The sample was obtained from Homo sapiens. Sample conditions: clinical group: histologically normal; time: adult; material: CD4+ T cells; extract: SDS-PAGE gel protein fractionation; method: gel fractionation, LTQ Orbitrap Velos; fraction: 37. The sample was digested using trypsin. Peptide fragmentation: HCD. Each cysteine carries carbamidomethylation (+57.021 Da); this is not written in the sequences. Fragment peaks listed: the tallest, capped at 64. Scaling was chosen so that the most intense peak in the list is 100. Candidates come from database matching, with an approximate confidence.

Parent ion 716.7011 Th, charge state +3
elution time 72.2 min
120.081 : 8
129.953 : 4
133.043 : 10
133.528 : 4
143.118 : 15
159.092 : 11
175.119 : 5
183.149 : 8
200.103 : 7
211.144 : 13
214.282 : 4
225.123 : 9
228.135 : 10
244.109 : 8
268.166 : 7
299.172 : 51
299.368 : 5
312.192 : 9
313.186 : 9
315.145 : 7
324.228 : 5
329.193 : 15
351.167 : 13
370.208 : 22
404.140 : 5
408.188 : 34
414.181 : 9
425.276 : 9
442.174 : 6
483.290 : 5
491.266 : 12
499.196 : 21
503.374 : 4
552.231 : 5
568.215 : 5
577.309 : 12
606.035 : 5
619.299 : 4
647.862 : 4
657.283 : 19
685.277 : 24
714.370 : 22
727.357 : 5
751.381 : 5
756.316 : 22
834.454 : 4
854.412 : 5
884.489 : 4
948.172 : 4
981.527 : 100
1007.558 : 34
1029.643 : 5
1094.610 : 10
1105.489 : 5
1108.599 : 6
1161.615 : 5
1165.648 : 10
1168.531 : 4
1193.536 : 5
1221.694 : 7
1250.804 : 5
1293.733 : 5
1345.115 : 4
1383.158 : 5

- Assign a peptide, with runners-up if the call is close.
  1. [-17.0265]-QLGCGWAVQALPGLHFTPGR: confident, 99%

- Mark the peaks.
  {"y9+": 981.53, "int. AVQ": 299.17, "b6+": 685.28, "int. AVQA": 370.21, "b7+": 756.32, "y6+": 714.37, "b5+": 499.20, "a6+": 657.28, "y3+": 329.19, "int. LP": 211.14, "y5+": 577.31, "y9++": 491.27, "W immonium": 159.09, "C(cam) immonium": 133.04, "y11+": 1165.65, "int. VQ": 228.14, "y10+": 1094.61, "int. QAL": 313.19, "a4+": 414.18, "b2+": 225.12, "int. GW": 244.11, "int. LP-CO": 183.15, "F immonium": 120.08, "int. LPG": 268.17, "int. QA": 200.10, "int. GWA": 315.15, "b4+": 442.17, "y1+": 175.12, "int. CGW": 404.14}